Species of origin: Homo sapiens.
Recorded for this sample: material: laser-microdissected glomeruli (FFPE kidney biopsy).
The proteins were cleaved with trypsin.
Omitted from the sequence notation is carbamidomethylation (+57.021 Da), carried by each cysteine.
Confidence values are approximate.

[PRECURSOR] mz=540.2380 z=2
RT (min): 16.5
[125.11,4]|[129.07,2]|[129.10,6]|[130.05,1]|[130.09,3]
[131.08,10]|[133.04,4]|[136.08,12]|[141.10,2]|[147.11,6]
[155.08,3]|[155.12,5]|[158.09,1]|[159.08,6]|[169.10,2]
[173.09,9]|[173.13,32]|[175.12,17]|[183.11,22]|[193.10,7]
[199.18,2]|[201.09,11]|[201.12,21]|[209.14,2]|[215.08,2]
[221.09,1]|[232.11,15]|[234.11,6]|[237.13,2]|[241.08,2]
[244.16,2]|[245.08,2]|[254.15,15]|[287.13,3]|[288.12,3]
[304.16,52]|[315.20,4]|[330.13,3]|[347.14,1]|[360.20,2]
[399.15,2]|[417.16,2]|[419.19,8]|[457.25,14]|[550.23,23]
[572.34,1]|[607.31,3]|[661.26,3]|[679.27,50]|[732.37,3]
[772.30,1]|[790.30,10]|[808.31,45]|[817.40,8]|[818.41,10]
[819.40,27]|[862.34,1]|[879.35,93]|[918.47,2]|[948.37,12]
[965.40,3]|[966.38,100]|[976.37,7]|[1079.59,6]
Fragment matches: 175.12 is y1; 304.16 is y2; 419.19 is y3; 550.23 is y4; 679.27 is y5; 808.31 is y6; 879.35 is y7; 966.38 is y8; 201.12 is b2; 158.09 is y1-NH3; 287.13 is y2-NH3; 661.26 is y5-H2O; 790.30 is y6-H2O; 948.37 is y8-H2O; 183.11 is b2-H2O; 254.15 is b3-H2O; 173.13 is a2; 244.16 is a3; 131.08 is int. SA-CO; 159.08 is int. SA; 173.09 is int. AE-CO; 201.09 is int. AE; 245.08 is int. DE; 288.12 is int. SAE; 417.16 is int. SAEE
Peptide call: LSAEEMDER (99%)
Theoretical neutral mass: 1078.4601 Da | Precursor error: +1.3 ppm | Share of listed intensity explained: 75% | Cleavages seen: 8 of 8 | From protein: Ras GTPase-activating-like protein IQGAP2 (IQGAP2, Q13576) | Location: 23-31 | Precursor neutral mass: 1078.461 Da | Residues the ladder does not order: none
Probably co-isolated: CVSCLPGQR/2 at m/z 538.75, with 347.14 is b3; 360.20 is y3; 457.25 is y4; 817.40 is y7